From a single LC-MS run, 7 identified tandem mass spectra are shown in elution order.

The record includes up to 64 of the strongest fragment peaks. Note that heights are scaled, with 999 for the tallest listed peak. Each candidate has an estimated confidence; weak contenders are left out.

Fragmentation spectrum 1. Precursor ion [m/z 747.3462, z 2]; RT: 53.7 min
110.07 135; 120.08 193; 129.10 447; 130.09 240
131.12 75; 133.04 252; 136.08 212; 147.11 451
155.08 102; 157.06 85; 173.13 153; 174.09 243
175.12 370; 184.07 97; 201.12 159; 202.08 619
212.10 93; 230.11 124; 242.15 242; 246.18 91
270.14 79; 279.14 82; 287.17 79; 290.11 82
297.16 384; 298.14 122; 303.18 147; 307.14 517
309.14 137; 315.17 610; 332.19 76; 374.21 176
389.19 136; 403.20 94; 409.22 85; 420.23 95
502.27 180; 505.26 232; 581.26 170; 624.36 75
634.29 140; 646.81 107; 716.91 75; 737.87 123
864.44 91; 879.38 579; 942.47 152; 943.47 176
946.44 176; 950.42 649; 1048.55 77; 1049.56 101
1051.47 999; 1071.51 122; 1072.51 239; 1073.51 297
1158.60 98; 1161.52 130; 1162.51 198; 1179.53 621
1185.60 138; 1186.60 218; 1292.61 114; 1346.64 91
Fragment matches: y9 = 1051.47, y8 = 950.42, y10 = 1179.53, b2 = 202.08, b3 = 315.17, y7 = 879.38, b3-H2O = 297.16, y1 = 175.12, a2 = 174.09, internal LQ = 242.15, y4 = 505.26, y10-NH3 = 1162.51, y3 = 374.21, y10-H2O^2 = 581.26, internal SL = 201.12, internal SL-CO = 173.13, y2 = 303.18, y5 = 634.29, y10-H2O = 1161.52, internal QT = 230.11, y11 = 1292.61, y11^2 = 646.81, b2-H2O = 184.07, internal QT-H2O = 212.10, a3 = 287.17
Top candidate: NSLQTAMNEMAQR
Match confidence: 99%
Theoretical neutral mass: 1492.6762 Da; Explained intensity: 54%; Bonds covered: 10 of 12; Protein: Uncharacterized protein (Esi_0317_0026, D7FWX5); Position in protein: 170-182

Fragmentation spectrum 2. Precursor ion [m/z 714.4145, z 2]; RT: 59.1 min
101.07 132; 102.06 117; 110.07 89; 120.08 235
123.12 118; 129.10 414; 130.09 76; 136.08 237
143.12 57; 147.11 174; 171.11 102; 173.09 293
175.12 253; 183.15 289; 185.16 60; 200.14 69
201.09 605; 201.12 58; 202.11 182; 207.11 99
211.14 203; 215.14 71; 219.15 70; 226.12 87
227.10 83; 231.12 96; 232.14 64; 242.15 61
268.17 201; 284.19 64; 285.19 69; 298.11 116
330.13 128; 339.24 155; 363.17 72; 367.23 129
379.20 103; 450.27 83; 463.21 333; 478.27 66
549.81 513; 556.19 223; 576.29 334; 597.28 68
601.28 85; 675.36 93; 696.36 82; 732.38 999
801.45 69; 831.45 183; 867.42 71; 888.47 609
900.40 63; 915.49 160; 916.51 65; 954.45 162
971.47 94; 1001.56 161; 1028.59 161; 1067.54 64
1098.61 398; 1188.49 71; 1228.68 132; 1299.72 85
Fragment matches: y1 = 175.12, y9 = 1028.59, y8 = 915.49, y11 = 1228.68, immonium E = 102.06, y12 = 1299.72, y7 = 801.45, b2 = 200.14
Top candidate: KASILNAEELLAR
Match confidence: 90%
Theoretical neutral mass: 1426.8144 Da; Explained intensity: 10%; Bonds covered: 6 of 12
Probably co-isolated: SFQISGSGFVDGTK (2+, m/z 715.35): y1 = 147.11, b3 = 363.17, y9 = 867.42, y10 = 954.45, y11 = 1067.54

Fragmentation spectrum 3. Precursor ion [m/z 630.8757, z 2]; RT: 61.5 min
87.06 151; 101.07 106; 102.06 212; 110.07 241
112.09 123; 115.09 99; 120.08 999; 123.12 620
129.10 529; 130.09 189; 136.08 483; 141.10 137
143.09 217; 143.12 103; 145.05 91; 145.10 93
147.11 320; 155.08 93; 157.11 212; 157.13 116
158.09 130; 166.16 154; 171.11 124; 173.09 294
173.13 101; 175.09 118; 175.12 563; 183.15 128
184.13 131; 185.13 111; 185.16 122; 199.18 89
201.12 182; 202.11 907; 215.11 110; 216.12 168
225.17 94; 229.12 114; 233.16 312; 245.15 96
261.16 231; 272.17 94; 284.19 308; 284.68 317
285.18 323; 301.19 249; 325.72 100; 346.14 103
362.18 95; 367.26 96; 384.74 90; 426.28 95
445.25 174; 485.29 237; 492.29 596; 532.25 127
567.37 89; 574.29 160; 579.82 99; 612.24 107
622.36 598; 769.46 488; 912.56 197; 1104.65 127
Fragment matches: immonium F = 120.08, p-NH3^2 = 622.36, y4 = 492.29, y1 = 175.12, b7 = 769.46, y1-H2O = 157.11, y1-NH3 = 158.09, y10 = 1104.65, immonium R-NH3 = 112.09, y2-NH3 = 215.11, y3-NH3 = 362.18
Top candidate: RILVATDLFGR
Match confidence: 90%
Theoretical neutral mass: 1259.7350 Da; Explained intensity: 28%; Bonds covered: 3 of 10

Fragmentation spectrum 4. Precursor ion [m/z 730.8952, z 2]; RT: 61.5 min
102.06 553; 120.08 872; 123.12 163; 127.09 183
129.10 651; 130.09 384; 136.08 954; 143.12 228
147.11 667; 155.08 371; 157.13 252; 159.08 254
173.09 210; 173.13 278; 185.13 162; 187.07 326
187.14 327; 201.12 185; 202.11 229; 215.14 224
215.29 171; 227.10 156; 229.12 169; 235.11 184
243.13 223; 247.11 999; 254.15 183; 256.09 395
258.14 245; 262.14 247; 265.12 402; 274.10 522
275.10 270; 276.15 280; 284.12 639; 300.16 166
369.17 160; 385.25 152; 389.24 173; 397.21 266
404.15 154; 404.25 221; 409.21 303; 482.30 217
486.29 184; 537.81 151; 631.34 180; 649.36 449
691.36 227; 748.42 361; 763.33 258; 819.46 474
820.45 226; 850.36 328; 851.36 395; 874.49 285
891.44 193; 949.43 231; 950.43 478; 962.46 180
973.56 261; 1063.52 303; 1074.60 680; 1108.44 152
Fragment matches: y9 = 1074.60, y1 = 147.11, y1-H2O = 129.10, immonium E = 102.06, b3 = 274.10, b3-H2O = 256.09, y1-NH3 = 130.09, b2 = 187.07, y7 = 874.49, y2 = 276.15, y8 = 973.56, a2 = 159.08, y2-H2O = 258.14, y3 = 404.25, y9^2 = 537.81
Top candidate: DASITVDELIKEK
Match confidence: 99%
Theoretical neutral mass: 1459.7770 Da; Explained intensity: 29%; Bonds covered: 8 of 12; Protein: Multifunctional fusion protein (tsf, D1J791); Position in protein: 167-179
Probably co-isolated: GPELLVSPTDDMGK (2+, m/z 729.86): b2 = 155.08, b3 = 284.12, b4 = 397.21, y7 = 763.33, y8 = 850.36, y9 = 949.43

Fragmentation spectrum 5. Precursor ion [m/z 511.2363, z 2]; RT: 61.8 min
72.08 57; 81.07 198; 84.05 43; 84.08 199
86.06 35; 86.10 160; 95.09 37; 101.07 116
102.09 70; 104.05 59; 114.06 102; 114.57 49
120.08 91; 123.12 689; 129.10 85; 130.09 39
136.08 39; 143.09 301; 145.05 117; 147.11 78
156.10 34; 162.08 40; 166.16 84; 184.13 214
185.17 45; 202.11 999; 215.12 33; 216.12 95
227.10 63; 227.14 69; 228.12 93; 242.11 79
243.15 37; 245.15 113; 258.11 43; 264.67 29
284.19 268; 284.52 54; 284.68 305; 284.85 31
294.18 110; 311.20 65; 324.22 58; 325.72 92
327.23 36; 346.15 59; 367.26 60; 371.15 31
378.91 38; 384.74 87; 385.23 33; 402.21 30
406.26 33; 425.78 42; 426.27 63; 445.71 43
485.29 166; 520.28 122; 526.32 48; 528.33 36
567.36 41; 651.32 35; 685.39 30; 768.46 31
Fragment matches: immonium K-NH3 = 84.08, y4 = 520.28, immonium Q = 101.07, y2 = 294.18, b1 = 114.06, immonium F = 120.08, y1-H2O = 129.10, b2 = 242.11, y1 = 147.11, immonium M = 104.05, y7-H2O^2 = 445.71, immonium E-H2O = 84.05, y1-NH3 = 130.09, y5 = 651.32, a1 = 86.06
Top candidate: [+42.0106]-AQEMPEFK
Match confidence: 90%
Theoretical neutral mass: 1020.4586 Da; Explained intensity: 19%; Bonds covered: 6 of 7; Protein: GTP-binding nuclear protein (RAN, D7G7A6); Position in protein: 2-9

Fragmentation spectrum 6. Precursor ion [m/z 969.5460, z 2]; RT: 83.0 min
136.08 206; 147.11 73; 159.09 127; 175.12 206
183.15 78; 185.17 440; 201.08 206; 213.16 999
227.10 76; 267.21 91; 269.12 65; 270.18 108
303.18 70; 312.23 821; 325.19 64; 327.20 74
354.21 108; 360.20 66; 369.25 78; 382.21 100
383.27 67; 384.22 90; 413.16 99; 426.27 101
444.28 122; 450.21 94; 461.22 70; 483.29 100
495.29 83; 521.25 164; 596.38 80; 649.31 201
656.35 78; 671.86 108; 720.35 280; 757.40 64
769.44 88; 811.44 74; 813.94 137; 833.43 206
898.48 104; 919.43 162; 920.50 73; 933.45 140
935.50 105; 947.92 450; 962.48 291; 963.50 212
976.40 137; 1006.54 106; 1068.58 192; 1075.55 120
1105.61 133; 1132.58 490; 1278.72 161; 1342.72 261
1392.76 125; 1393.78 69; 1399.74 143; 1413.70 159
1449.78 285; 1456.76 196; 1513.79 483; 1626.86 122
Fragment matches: b2 = 213.16, b3 = 312.23, y10 = 1132.58, y15 = 1513.79, a2 = 185.17, y8 = 962.48, y15-CH4SO = 1449.78, y6 = 720.35, y12 = 1342.72, y1 = 175.12, y7 = 833.43, y5 = 649.31, y14 = 1456.76, y10-CH4SO = 1068.58, y4 = 521.25, y12-CH4SO = 1278.72, y13 = 1399.74, y16^2 = 813.94, y14-CH4SO = 1392.76, y16 = 1626.86, y9 = 1075.55, internal VIG = 270.18, y12^2 = 671.86, y8-CH4SO = 898.48, y3 = 450.21, internal LAQA = 384.22, b7 = 596.38, internal VVIG = 369.25, y6-CH4SO = 656.35, internal VIGG = 327.20, y2 = 303.18, internal GGGP = 269.12, y15^2 = 757.40, internal GGPI = 325.19
Top candidate: LVVIGGGPIGLELAQAM[+15.9949]QR
Match confidence: 99%
Theoretical neutral mass: 1937.0768 Da; Explained intensity: 67%; Bonds covered: 16 of 18; Protein: Mercuric reductase A (Esi_0098_0083, D7G9I3); Position in protein: 89-107

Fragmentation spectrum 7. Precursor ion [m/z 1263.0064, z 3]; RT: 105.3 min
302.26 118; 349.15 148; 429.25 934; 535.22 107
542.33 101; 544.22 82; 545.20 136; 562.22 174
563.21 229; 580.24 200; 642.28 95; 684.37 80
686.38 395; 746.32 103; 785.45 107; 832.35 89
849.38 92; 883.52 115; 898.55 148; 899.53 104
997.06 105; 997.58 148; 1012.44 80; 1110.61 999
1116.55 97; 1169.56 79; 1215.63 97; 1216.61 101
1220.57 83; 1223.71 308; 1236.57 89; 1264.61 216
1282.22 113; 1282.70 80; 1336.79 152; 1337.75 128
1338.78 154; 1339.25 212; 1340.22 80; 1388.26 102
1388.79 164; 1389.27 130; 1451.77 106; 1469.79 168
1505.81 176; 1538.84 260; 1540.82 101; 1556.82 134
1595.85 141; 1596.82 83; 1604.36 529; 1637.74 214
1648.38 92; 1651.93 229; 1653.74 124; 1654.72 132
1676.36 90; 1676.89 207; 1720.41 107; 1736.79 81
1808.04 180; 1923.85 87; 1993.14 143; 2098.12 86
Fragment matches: y11 = 1110.61, y4 = 429.25, y32^2 = 1604.36, y7 = 686.38, y12 = 1223.71, y15 = 1538.84, y16 = 1651.93, b6-NH3 = 563.21, b6 = 580.24, y18 = 1808.04, b6-H2O = 562.22, y29^2 = 1469.79, y13 = 1336.79, y9 = 898.55, b3 = 349.15, y20 = 1993.14, y32-NH3^2 = 1595.85, y8 = 785.45, y20^2 = 997.06, y28^2 = 1388.26, y5 = 542.33, b23-NH3^2 = 1116.55, b9 = 849.38, b9-NH3 = 832.35, b10 = 1012.44
Top candidate: YANSGSPTAYVNSAAQLVGKGVISDILPDLVGSLPQGK
Match confidence: 90%
Theoretical neutral mass: 3785.9840 Da; Explained intensity: 57%; Bonds covered: 16 of 37; Protein: Uncharacterized protein (Esi_0283_0013, D8LK88); Position in protein: 853-890

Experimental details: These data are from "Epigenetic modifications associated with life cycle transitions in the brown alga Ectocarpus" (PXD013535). Sample: Ectocarpus siliculosus. Histones acid-extracted from isolated nuclei, TCA-precipitated, separated on 14% SDS-PAGE; bands excised and digested with trypsin/LysC (or chymotrypsin, ArgC, elastase); nanoLC-MS/MS on Q Exactive HF-X or TripleTOF 6600, Mascot search. Conditions of this sample: strain: Ec32; material: histones from isolated nuclei; extract: acid-extracted histones, SDS-PAGE gel band, protease digest. The protease here was trypsin. Precursors were fragmented using HCD; instrument: Q Exactive HF-X.